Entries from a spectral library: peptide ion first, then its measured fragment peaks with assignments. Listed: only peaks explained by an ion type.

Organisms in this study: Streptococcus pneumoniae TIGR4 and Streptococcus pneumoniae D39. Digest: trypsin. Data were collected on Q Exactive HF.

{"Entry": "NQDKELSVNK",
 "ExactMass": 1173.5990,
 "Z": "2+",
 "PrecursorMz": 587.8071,
 "peaks": [[86.097,26.2,"immonium L/I"],[87.056,19.9,"a1"],[101.072,8.2,"immonium Q"],[129.102,100.0,"y1-18"],[130.086,27.2,"y1-17"],[147.113,61.7,"y1"],[243.104,12.8,"b2"],[244.128,24.5,"y2-17"],[261.156,54.1,"y2"],[341.107,7.5,"b3-17"],[358.135,9.3,"b3"],[360.220,13.2,"y3"],[447.255,16.2,"y4"],[689.375,10.2,"y6"]]}
Match probability: 99%